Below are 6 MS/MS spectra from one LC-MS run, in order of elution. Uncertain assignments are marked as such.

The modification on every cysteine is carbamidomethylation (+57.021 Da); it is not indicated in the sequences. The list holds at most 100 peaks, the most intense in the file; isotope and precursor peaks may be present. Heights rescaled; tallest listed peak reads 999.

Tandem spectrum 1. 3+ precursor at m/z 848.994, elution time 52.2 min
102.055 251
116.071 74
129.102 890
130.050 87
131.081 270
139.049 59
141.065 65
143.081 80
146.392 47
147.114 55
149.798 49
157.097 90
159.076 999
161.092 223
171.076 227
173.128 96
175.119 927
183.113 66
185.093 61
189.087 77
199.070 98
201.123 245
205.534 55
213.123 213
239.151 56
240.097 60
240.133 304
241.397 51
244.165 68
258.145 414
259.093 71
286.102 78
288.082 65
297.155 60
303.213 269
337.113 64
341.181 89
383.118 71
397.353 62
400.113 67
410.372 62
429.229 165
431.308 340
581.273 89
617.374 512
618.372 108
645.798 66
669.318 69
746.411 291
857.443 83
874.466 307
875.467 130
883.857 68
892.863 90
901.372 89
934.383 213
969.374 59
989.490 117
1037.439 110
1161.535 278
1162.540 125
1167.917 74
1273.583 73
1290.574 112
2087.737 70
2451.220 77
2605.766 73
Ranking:
- TGVTSTS(+79.97)DS(+79.97)EEEGDDQEGEKKR with an M+1 precursor (prob. 0.25)
- TGVTST(+79.97)S(+79.97)DSEEEGDDQEGEKKR with an M+1 precursor (prob. 0.20)
- TGVTS(+79.97)TS(+79.97)DSEEEGDDQEGEKKR with an M+1 precursor (prob. 0.15)
- TGVTST(+79.97)SDS(+79.97)EEEGDDQEGEKKR with an M+1 precursor (prob. 0.10)
The site of the modification is ambiguous.
Fragment annotation (top candidate): [(102.055, "E immonium"), (129.102, "internal GV-CO"), (131.081, "a2"), (141.065, "b2-H2O"), (157.097, "internal GV"), (159.076, "b2"), (161.092, "internal TS-CO"), (171.076, "internal TS-H2O"), (173.128, "internal VT-CO"), (175.119, "y1"), (183.113, "internal VT-H2O"), (189.087, "internal TS"), (201.123, "internal VT"), (240.133, "b3-H2O"), (258.145, "b3"), (259.093, "internal EE"), (288.082, "internal GDD"), (303.213, "y2"), (341.181, "b4-H2O"), (429.229, "y7-NH3++"), (431.308, "y3"), (581.273, "y10++"), (617.374, "y5"), (618.372, "y5 isotope"), (645.798, "y11++"), (746.411, "y6"), (857.443, "y7-NH3"), (874.466, "y7"), (875.467, "y7 isotope"), (989.490, "y8"), (1161.535, "y10"), (1162.540, "y10 isotope"), (1273.583, "y11-NH3"), (1290.574, "y11")]

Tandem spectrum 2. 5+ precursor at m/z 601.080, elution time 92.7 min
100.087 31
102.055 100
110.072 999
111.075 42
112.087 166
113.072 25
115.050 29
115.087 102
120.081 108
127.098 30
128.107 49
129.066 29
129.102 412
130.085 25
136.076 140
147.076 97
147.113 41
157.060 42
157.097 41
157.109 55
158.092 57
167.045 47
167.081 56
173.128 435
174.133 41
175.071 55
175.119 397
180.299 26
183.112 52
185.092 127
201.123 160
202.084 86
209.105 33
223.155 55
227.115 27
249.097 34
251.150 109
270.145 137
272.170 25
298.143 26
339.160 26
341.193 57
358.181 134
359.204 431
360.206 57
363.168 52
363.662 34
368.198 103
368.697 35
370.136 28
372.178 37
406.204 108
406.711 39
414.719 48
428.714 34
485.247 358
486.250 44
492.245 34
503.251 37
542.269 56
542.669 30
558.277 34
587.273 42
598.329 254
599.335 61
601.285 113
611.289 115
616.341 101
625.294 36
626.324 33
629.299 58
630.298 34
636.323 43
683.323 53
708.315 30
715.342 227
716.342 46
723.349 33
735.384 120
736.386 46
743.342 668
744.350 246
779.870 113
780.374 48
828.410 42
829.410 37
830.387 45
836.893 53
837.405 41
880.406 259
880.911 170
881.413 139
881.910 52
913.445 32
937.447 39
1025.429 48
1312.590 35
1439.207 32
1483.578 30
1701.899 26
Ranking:
- GGSRPSSNLSSLSNASERDQHHLGS(+79.97)PSR with an M+1 precursor (prob. 0.98)
Modifications: phosphorylation on S25
Explained intensity: 72%
Protein match: Bromodomain-containing protein 9 (BRD9, Q9H8M2)
Fragment annotation: [(102.055, "E immonium"), (110.072, "H immonium"), (111.075, "H immonium isotope"), (112.087, "R-NH3 immonium"), (115.050, "b2"), (147.076, "internal SS-CO"), (157.060, "internal SS-H2O"), (157.097, "internal PS-CO"), (157.109, "y1-H2O"), (158.092, "y1-NH3"), (167.081, "internal PS-H2O"), (173.128, "internal LS-CO"), (174.133, "internal LS-CO isotope"), (175.071, "internal SS"), (175.119, "y1"), (183.112, "internal LS-H2O"), (185.092, "internal PS"), (201.123, "internal LS"), (202.084, "b3"), (223.155, "internal HL-CO"), (251.150, "internal HL"), (341.193, "y3-H2O"), (358.181, "b4"), (359.204, "y3"), (360.206, "y3 isotope"), (363.168, "b8-H2O++"), (363.662, "b8-NH3++"), (368.198, "y7-H3PO4++"), (368.697, "y7-H3PO4++ isotope"), (372.178, "b8++"), (428.714, "b9++"), (485.247, "y5-H3PO4"), (486.250, "y5-H3PO4 isotope"), (542.269, "b6"), (558.277, "y10-H3PO4++"), (598.329, "y6-H3PO4"), (599.335, "y6-H3PO4 isotope"), (611.289, "b7-H2O"), (629.299, "b7"), (630.298, "b7 isotope"), (636.323, "y11-H3PO4++"), (723.349, "b21+++"), (735.384, "y7-H3PO4"), (736.386, "y7-H3PO4 isotope"), (743.342, "b8"), (744.350, "b8 isotope"), (779.870, "y14-H3PO4++"), (780.374, "y14-H3PO4++ isotope"), (836.893, "y15-H3PO4++"), (880.406, "y16-H3PO4++"), (880.911, "y16-H3PO4++ isotope"), (881.413, "y16-H3PO4++ 2nd isotope"), (881.910, "y16-H3PO4++ 3rd isotope"), (1312.590, "b25-H2O++")]

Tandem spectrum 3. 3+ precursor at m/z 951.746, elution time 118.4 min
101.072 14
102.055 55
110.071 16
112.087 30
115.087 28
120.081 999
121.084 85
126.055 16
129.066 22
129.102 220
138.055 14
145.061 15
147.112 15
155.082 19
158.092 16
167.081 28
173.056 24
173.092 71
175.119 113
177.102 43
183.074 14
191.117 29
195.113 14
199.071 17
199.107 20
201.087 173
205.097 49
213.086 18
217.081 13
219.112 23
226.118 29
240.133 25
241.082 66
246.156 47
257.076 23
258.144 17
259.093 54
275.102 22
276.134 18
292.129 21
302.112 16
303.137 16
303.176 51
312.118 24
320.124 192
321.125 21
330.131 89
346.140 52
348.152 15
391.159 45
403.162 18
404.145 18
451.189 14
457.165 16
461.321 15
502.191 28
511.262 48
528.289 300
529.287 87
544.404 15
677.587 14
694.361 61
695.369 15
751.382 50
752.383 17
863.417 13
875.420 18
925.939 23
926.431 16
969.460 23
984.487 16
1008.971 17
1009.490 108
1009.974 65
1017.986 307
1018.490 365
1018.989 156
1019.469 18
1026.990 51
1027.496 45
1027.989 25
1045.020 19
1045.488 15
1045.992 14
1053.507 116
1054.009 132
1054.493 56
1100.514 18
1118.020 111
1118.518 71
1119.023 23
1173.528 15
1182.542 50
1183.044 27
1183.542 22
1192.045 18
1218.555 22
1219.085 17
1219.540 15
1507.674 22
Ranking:
- DGFAEEAPSTSRGPGGSQGSQGPS(+79.97)PQGAR with an M+1 precursor (prob. 0.90)
Modifications: phosphorylation on S24
Explained intensity: 76%
Protein match: Non-structural maintenance of chromosomes element 3 homolog (NSMCE3, Q96MG7)
Fragment annotation: [(101.072, "Q immonium"), (102.055, "E immonium"), (112.087, "R-NH3 immonium"), (120.081, "F immonium"), (121.084, "F immonium isotope"), (129.066, "internal GA"), (145.061, "a2"), (155.082, "internal GP"), (158.092, "y1-NH3"), (173.056, "b2"), (173.092, "internal AE-CO"), (175.119, "y1"), (177.102, "internal GF-CO"), (183.074, "internal AE-H2O"), (191.117, "internal FA-CO"), (201.087, "internal AE"), (205.097, "internal GF"), (219.112, "internal FA"), (226.118, "internal PQ"), (241.082, "internal EE-H2O"), (246.156, "y2"), (259.093, "internal EE"), (276.134, "internal GFA"), (292.129, "a3"), (302.112, "b3-H2O"), (303.176, "y3"), (312.118, "internal AEE-H2O"), (320.124, "b3"), (321.125, "b3 isotope"), (330.131, "internal AEE"), (348.152, "internal FAE"), (391.159, "b4"), (502.191, "b5-H2O"), (511.262, "y5-NH3"), (528.289, "y5"), (694.361, "y7-H3PO4"), (695.369, "y7-H3PO4 isotope"), (751.382, "y8-H3PO4"), (752.383, "y8-H3PO4 isotope"), (875.420, "y19-H3PO4++"), (925.939, "y20-H3PO4++"), (969.460, "y21-H3PO4++"), (1017.986, "y22-H3PO4++"), (1018.490, "y22-H3PO4++ isotope"), (1018.989, "y22-H3PO4++ 2nd isotope"), (1053.507, "y23-H3PO4++"), (1054.009, "y23-H3PO4++ isotope"), (1118.020, "y24-H3PO4++"), (1118.518, "y24-H3PO4++ isotope"), (1119.023, "y24-H3PO4++ 2nd isotope"), (1182.542, "y25-H3PO4++"), (1183.044, "y25-H3PO4++ isotope"), (1183.542, "y25-H3PO4++ 2nd isotope")]

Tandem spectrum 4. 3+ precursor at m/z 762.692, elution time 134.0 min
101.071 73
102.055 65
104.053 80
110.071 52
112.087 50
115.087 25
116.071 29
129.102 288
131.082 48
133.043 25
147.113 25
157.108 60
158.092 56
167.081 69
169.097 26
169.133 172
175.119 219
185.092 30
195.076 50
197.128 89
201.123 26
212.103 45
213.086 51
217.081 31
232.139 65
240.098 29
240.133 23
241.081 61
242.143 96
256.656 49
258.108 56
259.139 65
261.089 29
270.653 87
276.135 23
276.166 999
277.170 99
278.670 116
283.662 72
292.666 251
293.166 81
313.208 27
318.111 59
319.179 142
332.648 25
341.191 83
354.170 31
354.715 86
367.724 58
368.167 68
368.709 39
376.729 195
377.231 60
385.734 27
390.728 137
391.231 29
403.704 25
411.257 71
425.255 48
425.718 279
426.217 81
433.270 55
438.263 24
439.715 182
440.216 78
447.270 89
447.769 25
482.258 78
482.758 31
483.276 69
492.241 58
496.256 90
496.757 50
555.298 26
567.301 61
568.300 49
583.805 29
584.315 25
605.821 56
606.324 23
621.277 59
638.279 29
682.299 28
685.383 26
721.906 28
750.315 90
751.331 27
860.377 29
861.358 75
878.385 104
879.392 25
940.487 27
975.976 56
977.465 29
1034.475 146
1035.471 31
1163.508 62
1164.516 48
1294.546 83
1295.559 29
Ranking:
- RRTS(+79.97)TPVIMEGVQEETDTR with an M+1 precursor (prob. 0.55)
- RRTST(+79.97)PVIMEGVQEETDTR with an M+1 precursor (prob. 0.25)
- RRT(+79.97)STPVIMEGVQEETDTR with an M+1 precursor (prob. 0.20)
The site of the modification is ambiguous.
Protein match: Biorientation of chromosomes in cell division protein 1-like 1 (BOD1L1, Q8NFC6)
Fragment annotation (top candidate): [(101.071, "Q immonium"), (102.055, "E immonium"), (104.053, "M immonium"), (112.087, "R-NH3 immonium"), (157.108, "b2++"), (158.092, "y1-NH3"), (169.133, "internal PV-CO"), (175.119, "y1"), (197.128, "internal PV"), (217.081, "internal TD"), (240.098, "internal QE-H2O"), (242.143, "b4-H3PO4++"), (258.108, "internal QE"), (259.139, "y2-NH3"), (261.089, "internal ME"), (276.166, "y2"), (277.170, "y2 isotope"), (292.666, "b5-H3PO4++"), (293.166, "b5-H3PO4++ isotope"), (313.208, "b2"), (318.111, "internal MEG"), (332.648, "b5-H2O++"), (341.191, "b6-H3PO4++"), (390.728, "b7-H3PO4++"), (391.231, "b7-H3PO4++ isotope"), (411.257, "internal TPVI"), (439.715, "b7++"), (440.216, "b7++ isotope"), (447.270, "b8-H3PO4++"), (447.769, "b8-H3PO4++ isotope"), (483.276, "b4-H3PO4"), (492.241, "y4"), (496.256, "b8++"), (496.757, "b8++ isotope"), (584.315, "b5-H3PO4"), (605.821, "b11-H3PO4++"), (606.324, "b11-H3PO4++ isotope"), (621.277, "y5"), (682.299, "b5"), (750.315, "y6"), (860.377, "y7-H2O"), (861.358, "y7-NH3"), (878.385, "y7"), (879.392, "y7 isotope"), (977.465, "y8"), (1034.475, "y9"), (1035.471, "y9 isotope"), (1163.508, "y10"), (1164.516, "y10 isotope"), (1294.546, "y11"), (1295.559, "y11 isotope")]

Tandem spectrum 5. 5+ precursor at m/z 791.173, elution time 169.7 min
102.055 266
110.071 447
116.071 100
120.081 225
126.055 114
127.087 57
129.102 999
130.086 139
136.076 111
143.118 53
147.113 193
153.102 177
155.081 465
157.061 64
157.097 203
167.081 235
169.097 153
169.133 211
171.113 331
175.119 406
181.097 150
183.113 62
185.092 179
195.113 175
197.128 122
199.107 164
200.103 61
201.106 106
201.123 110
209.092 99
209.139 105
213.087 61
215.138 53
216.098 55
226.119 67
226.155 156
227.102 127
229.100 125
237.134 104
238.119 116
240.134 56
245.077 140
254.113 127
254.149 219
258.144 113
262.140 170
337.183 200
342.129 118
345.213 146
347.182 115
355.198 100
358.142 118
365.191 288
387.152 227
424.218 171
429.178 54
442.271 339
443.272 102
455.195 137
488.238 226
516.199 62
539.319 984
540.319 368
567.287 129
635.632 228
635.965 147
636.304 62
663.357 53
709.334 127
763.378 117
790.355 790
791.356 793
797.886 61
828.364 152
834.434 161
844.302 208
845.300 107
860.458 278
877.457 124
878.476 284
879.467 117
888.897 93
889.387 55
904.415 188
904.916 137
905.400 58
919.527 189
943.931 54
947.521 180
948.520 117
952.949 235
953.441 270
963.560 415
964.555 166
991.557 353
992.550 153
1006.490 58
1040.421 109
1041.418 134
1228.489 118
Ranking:
- TPPRDLPTIPGVTSPSSDEPPMEASQSHLRNS(+79.97)PEDK with an M+2 precursor (prob. 0.60)
- TPPRDLPTIPGVTSPSSDEPPMEASQS(+79.97)HLRNSPEDK with an M+2 precursor (prob. 0.20)
- TPPRDLPTIPGVTSPSSDEPPMEAS(+79.97)QSHLRNSPEDK with an M+2 precursor (prob. 0.10)
The site of the modification is ambiguous.
Protein match: Eukaryotic translation initiation factor 4E-binding protein 1 (EIF4EBP1, Q13541)
Fragment annotation (top candidate): [(102.055, "E immonium"), (110.071, "H immonium"), (129.102, "y1-H2O"), (130.086, "y1-NH3"), (147.113, "y1"), (171.113, "a2"), (181.097, "b2-H2O"), (199.107, "b2"), (240.134, "internal GVT-H2O"), (254.149, "internal PGV"), (258.144, "internal GVT"), (262.140, "y2"), (342.129, "internal DEP"), (355.198, "internal PGVT"), (358.142, "internal PME"), (387.152, "internal PSSD"), (429.178, "internal PMEA"), (455.195, "internal EPPM"), (488.238, "y4"), (567.287, "b5"), (860.458, "b8-H2O"), (878.476, "b8"), (904.415, "y16-H3PO4++"), (904.916, "y16-H3PO4++ isotope"), (952.949, "y17-H3PO4++"), (963.560, "a9"), (991.557, "b9")]

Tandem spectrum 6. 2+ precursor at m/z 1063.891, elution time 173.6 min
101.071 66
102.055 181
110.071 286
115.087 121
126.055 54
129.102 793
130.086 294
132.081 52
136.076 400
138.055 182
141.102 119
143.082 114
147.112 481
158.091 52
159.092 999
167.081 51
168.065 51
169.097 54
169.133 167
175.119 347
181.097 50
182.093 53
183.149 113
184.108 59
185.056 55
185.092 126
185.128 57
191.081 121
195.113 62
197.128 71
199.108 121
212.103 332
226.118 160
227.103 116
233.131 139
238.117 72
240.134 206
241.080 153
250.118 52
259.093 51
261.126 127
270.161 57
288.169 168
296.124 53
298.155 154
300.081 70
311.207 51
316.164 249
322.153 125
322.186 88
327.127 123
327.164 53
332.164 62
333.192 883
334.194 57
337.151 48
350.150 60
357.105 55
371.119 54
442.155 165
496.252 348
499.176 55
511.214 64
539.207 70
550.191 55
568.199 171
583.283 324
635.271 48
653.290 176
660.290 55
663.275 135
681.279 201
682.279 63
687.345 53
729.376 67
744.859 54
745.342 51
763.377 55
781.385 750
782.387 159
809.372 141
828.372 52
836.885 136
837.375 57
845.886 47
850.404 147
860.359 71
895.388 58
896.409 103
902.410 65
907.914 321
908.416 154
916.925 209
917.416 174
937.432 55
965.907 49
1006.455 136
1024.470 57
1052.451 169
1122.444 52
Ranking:
- AAS(+79.97)DDGS(+79.97)LKSSS(+79.97)PTSYWK (prob. 0.75)
- AAS(+79.97)DDGS(+79.97)LKS(+79.97)SSPTSYWK (prob. 0.10)
- AAS(+79.97)DDGS(+79.97)LKSS(+79.97)SPTSYWK (prob. 0.10)
The site of the modification is ambiguous.
Protein match: Unconventional myosin-XVIIIa (MYO18A, Q92614)
Fragment annotation (top candidate): [(115.087, "a2"), (129.102, "y1-H2O"), (130.086, "y1-NH3"), (136.076, "Y immonium"), (143.082, "b2"), (147.112, "y1"), (159.092, "W immonium"), (181.097, "internal PT-H2O"), (199.108, "internal PT"), (212.103, "b3-H3PO4"), (316.164, "y2-NH3"), (322.153, "internal YW-CO"), (327.127, "b4-H3PO4"), (333.192, "y2"), (334.194, "y2 isotope"), (350.150, "internal YW"), (442.155, "b5-H3PO4"), (496.252, "y3"), (499.176, "b6-H3PO4"), (583.283, "y4"), (745.342, "y13-H3PO4++"), (763.377, "y6-H2O"), (781.385, "y6"), (782.387, "y6 isotope"), (850.404, "y7-H3PO4"), (860.359, "y15-H3PO4++"), (937.432, "y8-H3PO4"), (1024.470, "y9-H3PO4"), (1122.444, "y9")]

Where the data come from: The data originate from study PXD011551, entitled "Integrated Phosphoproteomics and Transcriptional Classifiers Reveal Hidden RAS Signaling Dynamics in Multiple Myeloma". Origin (species): Homo sapiens. Sample details: health: multiple myeloma; strain: MM.1S; extract: phosphopeptide enrichment (Fe3+-IMAC). Digestion enzyme: trypsin. Tandem mass spectra were obtained on Q Exactive Plus by means of HCD fragmentation.